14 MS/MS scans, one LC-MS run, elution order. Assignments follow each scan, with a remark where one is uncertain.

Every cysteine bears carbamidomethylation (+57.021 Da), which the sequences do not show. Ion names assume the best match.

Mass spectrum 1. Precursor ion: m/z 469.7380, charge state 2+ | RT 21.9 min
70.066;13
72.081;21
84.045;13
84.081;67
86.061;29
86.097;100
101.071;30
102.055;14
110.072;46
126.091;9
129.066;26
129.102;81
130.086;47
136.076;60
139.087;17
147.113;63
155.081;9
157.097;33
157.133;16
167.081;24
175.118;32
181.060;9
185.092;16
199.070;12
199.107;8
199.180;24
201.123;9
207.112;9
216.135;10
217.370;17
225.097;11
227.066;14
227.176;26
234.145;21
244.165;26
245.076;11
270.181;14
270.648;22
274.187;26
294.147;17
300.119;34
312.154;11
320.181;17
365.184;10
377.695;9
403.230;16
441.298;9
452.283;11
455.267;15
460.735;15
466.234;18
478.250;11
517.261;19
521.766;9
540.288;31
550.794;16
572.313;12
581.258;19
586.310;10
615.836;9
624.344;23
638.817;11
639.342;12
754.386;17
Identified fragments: y1 = 175.118, y2 = 274.187, y3 = 403.230, y4 = 540.288, y4++ = 270.648, y5++ = 320.181, y6 = 754.386, y6++ = 377.695, b2 = 185.092, b3 = 300.119, b2-H2O = 167.081, a1 = 86.061, a2 = 157.097, precursor-H2O++ = 460.735, Imm-V = 72.081, Imm-E-H2O = 84.045, Imm-E = 102.055, Imm-H = 110.072
Candidate sequences:
- [Acetyl]-AADVHEVR - moderate
Neutral mass: 937.461 Da

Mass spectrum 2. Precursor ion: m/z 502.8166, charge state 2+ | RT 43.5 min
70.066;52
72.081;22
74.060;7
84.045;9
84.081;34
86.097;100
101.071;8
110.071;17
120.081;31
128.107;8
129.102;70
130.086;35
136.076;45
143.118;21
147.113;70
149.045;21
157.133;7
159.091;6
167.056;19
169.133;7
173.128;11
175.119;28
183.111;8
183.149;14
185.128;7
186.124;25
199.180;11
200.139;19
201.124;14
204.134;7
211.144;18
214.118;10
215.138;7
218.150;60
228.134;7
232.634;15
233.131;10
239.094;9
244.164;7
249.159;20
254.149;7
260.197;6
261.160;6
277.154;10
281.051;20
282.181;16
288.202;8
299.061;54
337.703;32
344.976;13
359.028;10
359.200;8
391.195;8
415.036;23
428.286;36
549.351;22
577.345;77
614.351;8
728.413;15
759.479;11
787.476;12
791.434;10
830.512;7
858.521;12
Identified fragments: y1 = 147.113, y2 = 218.150, y4 = 428.286, b4++ = 232.634, b5 = 577.345, b6++ = 337.703, b7 = 787.476, b8 = 858.521, y1-H2O = 129.102, y1-NH3 = 130.086, y2-H2O = 200.139, y2-NH3 = 201.124, a5 = 549.351, int PLA = 282.181, Imm-P = 70.066, Imm-K-NH3 = 84.081, Imm-L/I = 86.097
Candidate sequences:
- [Delta:H(2)C(2)]-RSPPIPLAK - weak
Neutral mass: 1003.619 Da

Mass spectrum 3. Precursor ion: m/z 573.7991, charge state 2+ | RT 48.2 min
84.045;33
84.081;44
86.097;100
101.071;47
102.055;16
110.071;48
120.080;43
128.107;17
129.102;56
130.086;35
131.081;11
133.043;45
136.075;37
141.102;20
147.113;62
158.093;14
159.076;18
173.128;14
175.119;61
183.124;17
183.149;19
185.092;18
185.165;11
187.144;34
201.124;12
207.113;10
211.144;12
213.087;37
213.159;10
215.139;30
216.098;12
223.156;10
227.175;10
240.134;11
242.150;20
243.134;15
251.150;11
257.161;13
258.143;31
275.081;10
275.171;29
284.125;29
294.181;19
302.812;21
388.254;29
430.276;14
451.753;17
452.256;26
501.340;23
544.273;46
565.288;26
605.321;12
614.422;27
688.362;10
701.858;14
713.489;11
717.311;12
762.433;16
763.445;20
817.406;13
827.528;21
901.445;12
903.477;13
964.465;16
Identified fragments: y1 = 175.119, y4 = 430.276, y6 = 688.362, y7 = 817.406, y8 = 964.465, b1 = 183.124, b5 = 717.311, b7 = 901.445, y1-NH3 = 158.093, precursor-NH3++ = 565.288, Imm-E-H2O = 84.045, Imm-L/I = 86.097, Imm-E = 102.055, Imm-F = 120.080
Candidate sequences:
- [Delta:H(2)C(2)]-RFEEELAAR - weak
Neutral mass: 1145.584 Da

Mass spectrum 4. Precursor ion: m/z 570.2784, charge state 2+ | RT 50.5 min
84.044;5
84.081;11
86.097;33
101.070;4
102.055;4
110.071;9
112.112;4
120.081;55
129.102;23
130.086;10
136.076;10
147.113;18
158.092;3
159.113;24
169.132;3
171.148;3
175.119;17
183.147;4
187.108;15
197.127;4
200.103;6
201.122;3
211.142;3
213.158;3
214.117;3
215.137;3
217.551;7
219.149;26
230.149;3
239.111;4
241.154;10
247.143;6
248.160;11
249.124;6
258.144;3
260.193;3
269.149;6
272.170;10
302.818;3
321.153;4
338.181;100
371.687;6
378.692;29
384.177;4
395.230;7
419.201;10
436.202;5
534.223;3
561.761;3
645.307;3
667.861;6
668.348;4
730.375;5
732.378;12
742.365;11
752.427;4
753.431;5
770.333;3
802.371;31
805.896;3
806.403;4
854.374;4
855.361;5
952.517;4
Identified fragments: y1 = 175.119, y2 = 338.181, y5++ = 378.692, y6++ = 436.202, b2 = 269.149, b3 = 384.177, b6 = 802.371, y1-NH3 = 158.092, y2-NH3 = 321.153, y6-NH3 = 854.374, a1 = 112.112, a2 = 241.154, precursor-NH3++ = 561.761, int DFR = 419.201, Imm-E-H2O = 84.044, Imm-L/I = 86.097, Imm-E = 102.055, Imm-F = 120.081, Imm-Y = 136.076
Candidate sequences:
- [Delta:H(2)C(2)]-LEDFRDYR - strong
Mass error: +1.3 ppm; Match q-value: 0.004; Neutral mass: 1138.542 Da; Order not fixed by the main ion series: L1-E2, F4-D6

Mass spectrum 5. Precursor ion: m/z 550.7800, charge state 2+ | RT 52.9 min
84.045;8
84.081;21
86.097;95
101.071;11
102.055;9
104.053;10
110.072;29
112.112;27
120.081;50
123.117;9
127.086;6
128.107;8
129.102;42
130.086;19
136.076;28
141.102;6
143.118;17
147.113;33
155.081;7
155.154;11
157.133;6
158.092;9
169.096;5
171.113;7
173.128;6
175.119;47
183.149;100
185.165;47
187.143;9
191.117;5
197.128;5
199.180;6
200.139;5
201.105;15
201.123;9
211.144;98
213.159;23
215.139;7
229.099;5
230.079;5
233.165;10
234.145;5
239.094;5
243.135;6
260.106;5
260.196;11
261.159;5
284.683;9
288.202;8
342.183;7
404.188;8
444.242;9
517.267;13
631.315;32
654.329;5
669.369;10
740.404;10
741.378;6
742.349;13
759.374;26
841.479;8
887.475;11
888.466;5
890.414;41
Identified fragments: y1 = 175.119, y3 = 404.188, y4 = 517.267, y5 = 631.315, y6 = 759.374, y7 = 890.414, b2 = 211.144, b3 = 342.183, y1-NH3 = 158.092, y6-NH3 = 742.349, a1 = 112.112, a2 = 183.149, int MQ = 260.106, Imm-Q-NH3 = 84.045, Imm-L/I = 86.097, Imm-Q = 101.071, Imm-M = 104.053
Candidate sequences:
- [Delta:H(2)C(2)]-LAMQNLNDR - strong
Mass error: +0.9 ppm; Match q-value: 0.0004; From protein: Keratin, type I cytoskeletal 20 (Krt20, Q9D312); Species: Mus musculus; Neutral mass: 1099.545 Da; Order not fixed by the main ion series: L1-A2, N7-D8

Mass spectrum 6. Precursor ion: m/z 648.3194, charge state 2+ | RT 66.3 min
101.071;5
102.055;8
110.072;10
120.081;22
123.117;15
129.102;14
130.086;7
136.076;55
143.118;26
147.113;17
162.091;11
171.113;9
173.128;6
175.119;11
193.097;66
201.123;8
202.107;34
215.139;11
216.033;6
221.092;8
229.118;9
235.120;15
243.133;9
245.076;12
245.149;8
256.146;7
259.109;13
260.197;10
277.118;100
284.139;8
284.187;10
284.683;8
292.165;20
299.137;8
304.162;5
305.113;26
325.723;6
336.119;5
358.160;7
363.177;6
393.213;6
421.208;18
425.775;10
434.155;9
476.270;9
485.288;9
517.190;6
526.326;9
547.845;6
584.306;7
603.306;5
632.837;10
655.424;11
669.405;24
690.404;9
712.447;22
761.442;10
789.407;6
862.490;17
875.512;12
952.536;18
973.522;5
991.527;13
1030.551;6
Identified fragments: y1 = 147.113, y2 = 260.197, y4 = 476.270, y6 = 690.404, y7 = 761.442, y8 = 862.490, y9 = 991.527, b2 = 305.113, b3 = 434.155, y1-H2O = 129.102, y1-NH3 = 130.086, y9-H2O = 973.522, b4-H2O = 517.190, a2 = 277.118, Imm-E = 102.055, Imm-Y = 136.076
Candidate sequences:
- [Delta:H(2)C(2)]-DYETATLSEIK - moderate
Neutral mass: 1294.624 Da

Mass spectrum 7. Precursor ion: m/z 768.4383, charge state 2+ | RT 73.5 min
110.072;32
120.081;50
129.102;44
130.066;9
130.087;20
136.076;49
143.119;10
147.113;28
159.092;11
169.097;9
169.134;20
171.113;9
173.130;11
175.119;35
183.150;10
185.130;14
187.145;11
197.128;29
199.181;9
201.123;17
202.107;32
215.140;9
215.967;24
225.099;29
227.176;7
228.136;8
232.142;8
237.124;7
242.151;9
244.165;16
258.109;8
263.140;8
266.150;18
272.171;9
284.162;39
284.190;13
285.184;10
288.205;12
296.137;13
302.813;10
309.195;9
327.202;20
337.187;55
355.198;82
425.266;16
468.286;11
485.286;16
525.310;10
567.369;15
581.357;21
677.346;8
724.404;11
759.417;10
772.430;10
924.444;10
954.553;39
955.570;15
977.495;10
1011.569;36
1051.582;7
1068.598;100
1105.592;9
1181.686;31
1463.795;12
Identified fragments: y1 = 175.119, y2 = 288.205, y3 = 425.266, y5 = 581.357, y8 = 954.553, y9 = 1011.569, y10 = 1068.598, y11 = 1181.686, b2 = 197.128, b3 = 284.162, b4 = 355.198, b5 = 468.286, b6 = 525.310, y10-NH3 = 1051.582, b3-H2O = 266.150, b4-H2O = 337.187, a2 = 169.134, a4 = 327.202, int LG-CO = 143.119, int LG = 171.113, int AL = 185.130, int LGG = 228.136, int ALG = 242.151, Imm-H = 110.072, Imm-Y = 136.076
Candidate sequences:
- [Delta:H(2)C(2)]-LGSALGGPYLGVHLR - strong
Mass error: +0.0 ppm; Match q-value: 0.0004; From protein: GDP-fucose protein O-fucosyltransferase 2 (Pofut2, Q8VHI3); Species: Mus musculus; Neutral mass: 1534.862 Da; Order not fixed by the main ion series: L1-G2, P8-L10, G11-V12

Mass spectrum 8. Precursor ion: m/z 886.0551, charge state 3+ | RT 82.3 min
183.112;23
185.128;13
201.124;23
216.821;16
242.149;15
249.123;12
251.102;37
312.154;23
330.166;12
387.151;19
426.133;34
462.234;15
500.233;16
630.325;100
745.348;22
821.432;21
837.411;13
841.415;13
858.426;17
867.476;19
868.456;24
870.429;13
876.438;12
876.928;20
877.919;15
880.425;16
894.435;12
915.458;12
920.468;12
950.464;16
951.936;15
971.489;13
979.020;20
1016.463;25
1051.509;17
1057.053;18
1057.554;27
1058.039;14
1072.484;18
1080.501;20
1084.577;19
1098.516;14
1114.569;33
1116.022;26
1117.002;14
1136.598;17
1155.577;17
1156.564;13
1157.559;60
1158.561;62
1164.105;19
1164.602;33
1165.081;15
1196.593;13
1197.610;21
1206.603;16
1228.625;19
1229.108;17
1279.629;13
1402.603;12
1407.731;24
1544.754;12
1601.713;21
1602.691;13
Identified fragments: a2 = 201.124
Candidate sequences:
- LN[Deamidated]RM[Oxidation]YNCTATHTLLDHCDFEK - very weak
- LNRM[Oxidation]YN[Deamidated]CTATHTLLDHCDFEK - very weak
- M[Oxidation]SQSASMSCCPGAANGSLGRSDGVPR - very weak
Neutral mass: 2655.143 Da

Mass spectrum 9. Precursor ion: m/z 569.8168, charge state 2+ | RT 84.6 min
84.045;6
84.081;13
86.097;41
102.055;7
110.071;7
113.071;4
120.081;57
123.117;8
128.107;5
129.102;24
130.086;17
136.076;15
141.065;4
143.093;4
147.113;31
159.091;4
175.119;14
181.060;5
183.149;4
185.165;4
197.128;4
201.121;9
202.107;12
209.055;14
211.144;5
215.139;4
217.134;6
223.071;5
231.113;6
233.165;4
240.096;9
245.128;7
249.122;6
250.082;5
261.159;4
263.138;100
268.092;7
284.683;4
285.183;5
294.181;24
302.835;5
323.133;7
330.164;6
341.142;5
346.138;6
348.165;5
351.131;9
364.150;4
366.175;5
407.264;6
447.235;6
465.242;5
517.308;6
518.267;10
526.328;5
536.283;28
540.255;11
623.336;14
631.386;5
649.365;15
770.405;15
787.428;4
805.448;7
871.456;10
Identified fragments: -
Candidate sequences: no peptide assigned
Neutral mass: 1137.619 Da

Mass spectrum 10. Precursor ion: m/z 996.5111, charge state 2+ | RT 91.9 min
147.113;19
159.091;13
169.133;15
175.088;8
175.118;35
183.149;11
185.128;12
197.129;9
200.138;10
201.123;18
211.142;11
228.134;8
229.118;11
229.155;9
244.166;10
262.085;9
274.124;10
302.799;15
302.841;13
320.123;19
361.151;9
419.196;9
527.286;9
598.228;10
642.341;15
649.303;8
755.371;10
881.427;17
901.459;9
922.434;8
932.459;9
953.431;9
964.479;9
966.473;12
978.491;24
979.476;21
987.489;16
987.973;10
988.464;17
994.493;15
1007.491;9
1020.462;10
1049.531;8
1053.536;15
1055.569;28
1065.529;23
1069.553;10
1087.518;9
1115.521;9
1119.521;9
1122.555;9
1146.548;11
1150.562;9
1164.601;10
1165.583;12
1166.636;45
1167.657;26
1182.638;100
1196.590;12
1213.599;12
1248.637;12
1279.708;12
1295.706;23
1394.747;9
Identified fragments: y1 = 175.118, y7 = 901.459, y10 = 1182.638, y11 = 1295.706, b3 = 320.123, b5 = 598.228, b9 = 978.491, precursor-H2O++ = 987.489
Candidate sequences:
- GDFMFVIPALQVAH[Oxidation]FQR - very weak
Neutral mass: 1991.008 Da

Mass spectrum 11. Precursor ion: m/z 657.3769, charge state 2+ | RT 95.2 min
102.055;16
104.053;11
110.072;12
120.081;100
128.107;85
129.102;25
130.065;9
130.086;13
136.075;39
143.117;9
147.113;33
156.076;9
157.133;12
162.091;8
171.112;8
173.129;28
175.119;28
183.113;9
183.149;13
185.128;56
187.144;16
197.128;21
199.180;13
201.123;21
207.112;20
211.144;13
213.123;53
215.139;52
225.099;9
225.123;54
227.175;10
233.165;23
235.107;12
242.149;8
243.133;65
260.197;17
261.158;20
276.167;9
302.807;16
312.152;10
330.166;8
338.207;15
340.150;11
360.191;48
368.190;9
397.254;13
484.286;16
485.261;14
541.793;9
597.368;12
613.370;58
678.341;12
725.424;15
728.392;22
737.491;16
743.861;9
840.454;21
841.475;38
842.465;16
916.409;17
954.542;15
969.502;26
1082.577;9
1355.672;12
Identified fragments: y1 = 147.113, y6 = 613.370, y7 = 728.392, y8 = 841.475, b2 = 213.123, b3 = 360.191, b9 = 969.502, y1-H2O = 129.102, y1-NH3 = 130.086, a2 = 185.128, int PNGV = 368.190, Imm-F = 120.081
Candidate sequences:
- [Acetyl]-GLFIIDPNGVVK - strong
Mass error: +0.1 ppm; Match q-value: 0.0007; Neutral mass: 1312.739 Da; Order not fixed by the main ion series: G1-L2, P7-G9

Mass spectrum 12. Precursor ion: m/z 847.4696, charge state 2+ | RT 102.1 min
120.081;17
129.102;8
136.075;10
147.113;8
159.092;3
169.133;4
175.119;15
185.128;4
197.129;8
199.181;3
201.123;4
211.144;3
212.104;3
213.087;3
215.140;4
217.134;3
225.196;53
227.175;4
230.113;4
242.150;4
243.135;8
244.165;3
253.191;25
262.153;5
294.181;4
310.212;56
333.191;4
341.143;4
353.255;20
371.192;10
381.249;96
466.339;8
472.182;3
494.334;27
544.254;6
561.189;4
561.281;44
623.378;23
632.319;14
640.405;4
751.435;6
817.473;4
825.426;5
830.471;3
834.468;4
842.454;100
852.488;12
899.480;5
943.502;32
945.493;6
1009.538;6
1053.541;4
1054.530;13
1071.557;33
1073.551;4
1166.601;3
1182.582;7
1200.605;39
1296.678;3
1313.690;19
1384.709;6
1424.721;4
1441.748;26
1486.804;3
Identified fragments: y1 = 175.119, y2 = 262.153, y3 = 333.191, y5 = 561.281, y6 = 632.319, y8 = 842.454, y9 = 943.502, y10 = 1071.557, y11 = 1200.605, y12 = 1313.690, y14 = 1441.748, b2 = 253.191, b3 = 310.212, b4 = 381.249, b5 = 494.334, b6 = 623.378, b7 = 751.435, b8 = 852.488, y5-NH3 = 544.254, y8-NH3 = 825.426, y10-H2O = 1053.541, y10-NH3 = 1054.530, y11-H2O = 1182.582, y14-NH3 = 1424.721, b8-H2O = 834.468, a2 = 225.196, a4 = 353.255, a5 = 466.339, int AL = 185.128, int PL = 211.144, int QT-H2O = 212.104, int LE-CO = 215.140, int QT = 230.113, int LGA = 242.150, int LE = 243.135, int LEQ = 371.192
Candidate sequences:
- [Delta:H(2)C(2)]-LLGALEQTPLAPMASR - strong
Mass error: +0.8 ppm; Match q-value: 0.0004; From protein: Myosin XVB (Myo15b, I7HPW8); Species: Mus musculus; Neutral mass: 1692.925 Da; Order not fixed by the main ion series: L1-L2, P9-L10, P12-M13

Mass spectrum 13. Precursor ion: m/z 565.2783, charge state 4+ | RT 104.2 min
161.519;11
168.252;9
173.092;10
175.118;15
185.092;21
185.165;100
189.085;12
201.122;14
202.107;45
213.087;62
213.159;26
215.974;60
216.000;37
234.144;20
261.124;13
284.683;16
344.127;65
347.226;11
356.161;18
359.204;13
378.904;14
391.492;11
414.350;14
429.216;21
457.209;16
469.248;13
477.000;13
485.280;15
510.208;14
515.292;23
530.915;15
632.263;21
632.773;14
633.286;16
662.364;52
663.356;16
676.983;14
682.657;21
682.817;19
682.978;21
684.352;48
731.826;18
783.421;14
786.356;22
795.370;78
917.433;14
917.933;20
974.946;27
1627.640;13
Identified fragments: y2 = 234.144, y3 = 347.226, y6 = 684.352, y7 = 783.421, y12++ = 663.356, y14++ = 795.370, y16++ = 917.433, y17++ = 974.946, b2 = 213.159, a2 = 185.165, int PDM = 344.127, int PDMI = 457.209, y16++ isotope = 917.933
Candidate sequences:
- LVPDMIPEVVSEQVSSYLSK with a calcium ion in place of two protons (+37.947 Da) (unlocalised) - weak
Neutral mass: 2257.084 Da

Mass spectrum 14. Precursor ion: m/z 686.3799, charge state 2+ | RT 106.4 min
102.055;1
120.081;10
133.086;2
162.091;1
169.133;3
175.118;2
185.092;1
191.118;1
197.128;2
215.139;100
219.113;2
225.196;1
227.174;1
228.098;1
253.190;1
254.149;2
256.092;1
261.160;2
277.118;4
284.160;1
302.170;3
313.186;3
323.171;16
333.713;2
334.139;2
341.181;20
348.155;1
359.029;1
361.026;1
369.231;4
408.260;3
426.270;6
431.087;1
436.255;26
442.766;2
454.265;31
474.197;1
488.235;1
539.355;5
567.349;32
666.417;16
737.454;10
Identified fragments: y2 = 215.139, y3 = 302.170, y5 = 488.235, b2 = 197.128, b3 = 254.149, b4 = 341.181, b5 = 454.265, b6 = 567.349, b7 = 666.417, b8 = 737.454, y3-H2O = 284.160, b4-H2O = 323.171, b5-H2O = 436.255, a2 = 169.133, a4 = 313.186, a5 = 426.270, a6 = 539.355, int SP = 185.092, int AF-CO = 191.118, int AF = 219.113, int LI = 227.174, int FE = 277.118, int FEG = 334.139, int AFE = 348.155, Imm-E = 102.055, Imm-F = 120.081
Candidate sequences:
- [Delta:H(2)C(2)]-LGGSLIVAFEGSPV - strong
Mass error: +0.5 ppm; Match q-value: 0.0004; From protein: Destrin (Dstn, Q9R0P5); Species: Mus musculus; Neutral mass: 1370.745 Da; Order not fixed by the main ion series: L1-G2, E10-G11, P13-V14

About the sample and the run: Taxonomy: Mus musculus. The proteins underwent trypsin digestion. MS/MS fragmentation: HCD.